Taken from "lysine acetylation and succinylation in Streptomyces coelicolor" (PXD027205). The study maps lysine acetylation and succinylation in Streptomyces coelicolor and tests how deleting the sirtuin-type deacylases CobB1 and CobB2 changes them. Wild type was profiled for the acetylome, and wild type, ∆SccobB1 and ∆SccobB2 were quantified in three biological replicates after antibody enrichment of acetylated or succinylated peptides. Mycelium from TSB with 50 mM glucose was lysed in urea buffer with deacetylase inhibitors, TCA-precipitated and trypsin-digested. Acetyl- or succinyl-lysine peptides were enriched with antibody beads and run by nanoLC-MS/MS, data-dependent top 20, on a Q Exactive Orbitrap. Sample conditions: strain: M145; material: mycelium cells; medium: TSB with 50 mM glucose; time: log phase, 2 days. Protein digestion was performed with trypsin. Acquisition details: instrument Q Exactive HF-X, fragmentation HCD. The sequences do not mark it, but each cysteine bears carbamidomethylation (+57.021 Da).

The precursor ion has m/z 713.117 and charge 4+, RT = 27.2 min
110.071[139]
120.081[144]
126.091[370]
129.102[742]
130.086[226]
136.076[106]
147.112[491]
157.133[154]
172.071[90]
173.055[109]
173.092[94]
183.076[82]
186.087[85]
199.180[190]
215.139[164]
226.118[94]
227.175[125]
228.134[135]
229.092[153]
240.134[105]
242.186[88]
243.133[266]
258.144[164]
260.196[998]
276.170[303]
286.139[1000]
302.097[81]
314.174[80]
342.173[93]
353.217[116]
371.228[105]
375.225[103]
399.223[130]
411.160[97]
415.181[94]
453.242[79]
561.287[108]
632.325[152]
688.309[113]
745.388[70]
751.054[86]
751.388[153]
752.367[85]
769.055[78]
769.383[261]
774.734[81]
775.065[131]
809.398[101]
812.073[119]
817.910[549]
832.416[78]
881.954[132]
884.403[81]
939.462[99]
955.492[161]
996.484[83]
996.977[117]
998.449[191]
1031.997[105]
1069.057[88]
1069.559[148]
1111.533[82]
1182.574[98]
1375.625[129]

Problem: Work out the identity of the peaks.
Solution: {"y1": 147.112, "y2": 260.196, "y3": 375.225, "y5": 561.287, "y6": 632.325, "y7": 769.383, "y8": 884.403, "y9": 998.449, "y10": 1111.533, "y11": 1182.574, "y15²⁺": 817.910, "y16²⁺": 881.954, "y17²⁺": 955.492, "y20²⁺": 1069.057, "y21³⁺": 751.054, "y22³⁺": 774.734, "b2": 173.055, "b3": 286.139, "b4": 399.223, "y1-H2O": 129.102, "y1-NH3": 130.086, "y2-H2O": 242.186, "y15-NH3²⁺": 809.398, "a3": 258.144, "a4": 371.228, "internal NG": 172.071, "internal AN": 186.087, "internal LL-CO": 199.180, "internal LE-CO": 215.139, "internal PQ": 226.118, "internal LL": 227.175, "internal GK[+42.0106]": 228.134, "internal NGG": 229.092, "internal LE": 243.133, "internal FK": 276.170, "internal ADD": 302.097, "internal ADDI": 415.181, "internal PQGK[+42.0106]": 453.242, "Imm-H": 110.071, "Imm-F": 120.081, "Imm-K(ac)-NH3": 126.091, "y21³⁺ M+1": 751.388, "y22³⁺ M+1": 775.065, "y20²⁺ M+1": 1069.559}

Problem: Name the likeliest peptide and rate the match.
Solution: GDLLEANGGIFKPQGK[+42.0106]AINDHAADDIK
Confidence: highly likely, 95%

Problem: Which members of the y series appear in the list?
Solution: y1, y2, y3, y5, y6, y7, y8, y9, y10, y11, y15, y16, y17, y20, y21 and y22.

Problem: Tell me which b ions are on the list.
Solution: b2, b3 and b4.